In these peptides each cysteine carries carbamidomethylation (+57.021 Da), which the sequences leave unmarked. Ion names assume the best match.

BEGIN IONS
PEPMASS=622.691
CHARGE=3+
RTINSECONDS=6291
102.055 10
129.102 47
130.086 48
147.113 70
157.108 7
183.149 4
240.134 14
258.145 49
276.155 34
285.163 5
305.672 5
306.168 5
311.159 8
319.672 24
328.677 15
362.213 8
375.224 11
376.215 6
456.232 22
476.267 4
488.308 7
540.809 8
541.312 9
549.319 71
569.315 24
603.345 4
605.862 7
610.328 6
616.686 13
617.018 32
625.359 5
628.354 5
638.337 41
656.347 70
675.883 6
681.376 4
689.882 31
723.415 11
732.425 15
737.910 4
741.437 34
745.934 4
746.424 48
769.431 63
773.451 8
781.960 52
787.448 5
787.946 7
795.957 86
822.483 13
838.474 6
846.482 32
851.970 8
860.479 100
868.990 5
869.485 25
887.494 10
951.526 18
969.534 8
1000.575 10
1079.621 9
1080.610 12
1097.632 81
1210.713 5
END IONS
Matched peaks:
y1: 147.113
y2: 276.155
y3: 375.224
y4: 488.308
y6: 773.451
y7: 887.494
y8: 1000.575
y9: 1097.632
y9^2: 549.319
y10: 1210.713
y10^2: 605.862
b4: 456.232
b5: 569.315
b6: 656.347
b6^2: 328.677
b7: 769.431
b11^2: 625.359
b12^2: 689.882
b13^2: 746.424
b14^2: 795.957
b15^2: 860.479
y1-H2O: 129.102
y1-NH3: 130.086
y2-H2O: 258.145
y7-H2O: 869.485
y9-H2O: 1079.621
y9-NH3: 1080.610
y9-NH3^2: 540.809
y15-H2O^2: 846.482
b6-H2O: 638.337
b6-H2O^2: 319.672
b7-H2O^2: 376.215
b13-NH3^2: 737.910
b14-NH3^2: 787.448
b15-NH3^2: 851.970
a6: 628.354
a7: 741.437
parent-H2O^3: 616.686
parent-NH3^3: 617.018
internal PLNRE: 610.328
internal PLNREL: 723.415
imm. E: 102.055
y9-NH3^2 13C: 541.312
b14-NH3^2 13C: 787.946
Hits:
1. RQGNLSLPLNRELVEK (firm, 99%)
PTMs: none | Calculated mass: 1865.0483 Da | Source protein: NAD kinase 2, mitochondrial (NADK2, Q4G0N4) | Residues: 340-355 | Taxon: Homo sapiens

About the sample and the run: The sample was taken from Homo sapiens. Sample conditions: method: Q Exactive, LC-MS/MS. The peptides result from digestion with trypsin. Fragmentation type: HCD.